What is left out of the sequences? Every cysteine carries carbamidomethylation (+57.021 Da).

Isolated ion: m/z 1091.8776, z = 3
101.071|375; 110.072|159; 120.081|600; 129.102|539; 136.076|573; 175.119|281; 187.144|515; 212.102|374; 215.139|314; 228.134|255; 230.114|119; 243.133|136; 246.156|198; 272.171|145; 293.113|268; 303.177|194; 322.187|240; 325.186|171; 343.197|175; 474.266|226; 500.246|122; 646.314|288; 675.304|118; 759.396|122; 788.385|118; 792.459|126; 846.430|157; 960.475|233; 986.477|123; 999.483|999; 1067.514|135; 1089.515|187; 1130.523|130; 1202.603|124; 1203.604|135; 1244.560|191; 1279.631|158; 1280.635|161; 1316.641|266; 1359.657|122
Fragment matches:
y1 175.119
y2 246.156
y4 474.266
y6 646.314
y7 759.396
y8 846.430
y9 960.475
y10 1089.515
y11 1202.603
y12 1316.641
b2 215.139
b3 343.197
b3-H2O 325.186
a2 187.144
Imm-Q 101.071
y11 isotope 1203.604
Sequences that fit:
- TLQTLEIDLDSMKNQNINLENSLGDVEAR [0.90]
Elemental formula: C136H229N39O52S
Calculated mass: 3272.6194 Da
Matched intensity: 38%
Bonds covered: 12 of 28
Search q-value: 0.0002
Organism: Mus musculus
Observed mass: 3272.611 Da
Residues the ladder does not order: T1-L2, T4-I17, G24-D25, V26-E27

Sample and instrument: The origin of the sample is Mus musculus. Sample details: strain: Fh1-/- clone 1 cell line; material: cells; genotype: Fh1 knockout; time: 48 hours culture; extract: RIME immunoprecipitation, on-bead tryptic digest. The proteins underwent trypsin digestion. Instrument: Q Exactive HF, HCD.